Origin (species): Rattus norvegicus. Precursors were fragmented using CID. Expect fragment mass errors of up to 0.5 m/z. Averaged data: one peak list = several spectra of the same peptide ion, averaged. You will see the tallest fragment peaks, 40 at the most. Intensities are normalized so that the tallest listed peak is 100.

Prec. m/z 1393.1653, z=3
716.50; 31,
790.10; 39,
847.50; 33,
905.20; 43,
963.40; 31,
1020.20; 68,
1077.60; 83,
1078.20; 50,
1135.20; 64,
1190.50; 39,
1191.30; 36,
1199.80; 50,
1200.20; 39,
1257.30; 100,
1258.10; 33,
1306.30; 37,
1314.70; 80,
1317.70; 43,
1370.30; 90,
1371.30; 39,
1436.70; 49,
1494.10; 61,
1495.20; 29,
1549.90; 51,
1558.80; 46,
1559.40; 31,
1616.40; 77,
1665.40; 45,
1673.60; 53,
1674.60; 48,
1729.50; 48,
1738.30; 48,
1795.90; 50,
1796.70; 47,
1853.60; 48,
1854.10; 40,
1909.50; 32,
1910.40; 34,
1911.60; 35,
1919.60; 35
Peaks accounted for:
716.50  y12++
790.10  y13++
847.50  y14++
1020.20  y17++
1077.60  y18++
1135.20  y19++
1199.80  y20++
1257.30  y21++
1314.70  y22++
1436.70  y24++
1494.10  y25++
1558.80  y26++
1616.40  y27++
1673.60  y28++
1738.30  y29++
1795.90  y30++
1853.60  y31++
1306.30  b11
1665.40  b14
1909.50  b16
1910.40  b16 isotope
Peptide matches:
1. LDEDDDEDDEDDEDDEDDDDDDFDEEETEEKVPVK, probability 0.99
Modifications: none | Elemental formula: C164H233N37O91 | Calculated monoisotopic mass: 4176.4742 Da | Share of listed intensity explained: 58% | Bonds covered: 17 of 34 | Organism: Rattus norvegicus | Stretches of unproven order: L1-D4, D12-E13, D24-K35